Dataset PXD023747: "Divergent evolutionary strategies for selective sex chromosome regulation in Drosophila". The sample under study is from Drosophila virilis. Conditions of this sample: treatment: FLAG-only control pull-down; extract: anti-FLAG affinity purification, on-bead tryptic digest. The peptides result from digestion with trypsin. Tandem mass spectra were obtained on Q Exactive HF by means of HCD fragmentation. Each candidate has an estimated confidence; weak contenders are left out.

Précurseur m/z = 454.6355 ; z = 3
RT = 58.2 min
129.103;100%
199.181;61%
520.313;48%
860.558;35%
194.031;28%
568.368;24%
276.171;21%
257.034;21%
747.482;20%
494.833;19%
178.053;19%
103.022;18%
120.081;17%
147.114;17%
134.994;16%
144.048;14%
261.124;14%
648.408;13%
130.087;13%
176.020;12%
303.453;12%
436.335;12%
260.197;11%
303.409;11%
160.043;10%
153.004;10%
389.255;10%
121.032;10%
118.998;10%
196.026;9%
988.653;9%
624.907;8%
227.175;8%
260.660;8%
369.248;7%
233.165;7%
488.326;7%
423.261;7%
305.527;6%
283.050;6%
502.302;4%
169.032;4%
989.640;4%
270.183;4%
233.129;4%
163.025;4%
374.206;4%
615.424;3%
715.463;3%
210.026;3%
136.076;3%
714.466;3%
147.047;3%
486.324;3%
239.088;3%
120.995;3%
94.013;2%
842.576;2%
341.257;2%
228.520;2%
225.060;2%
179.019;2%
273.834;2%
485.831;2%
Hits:
1) LIFKLVKPYIK [99%]
From protein: Exosome complex exonuclease RRP44 (Dvir\GJ23805, B4LXN5); Residues: 939-949
Peak assignments:
147.114 y1 +K
260.197 y2 +I
423.261 y3 +Y
520.313 y4 +P
260.660 y4++
648.408 y5 +K
747.482 y6 +V
860.558 y7 +L
988.653 y8 +K
494.833 y8++
568.368 y9++ +F
624.907 y10++ +I
227.175 b2 +LI
615.424 b5 +FKL
842.576 b7 +VK
129.103 y1-H2O
130.087 y1-NH3
502.302 y4-H2O
486.324 y8-NH3++
199.181 a2
233.129 internal PY-CO
261.124 internal PY
276.171 internal FK
341.257 internal KLV
374.206 internal PYI
389.255 internal IFK
488.326 internal FKLV
120.081 F immonium
136.076 Y immonium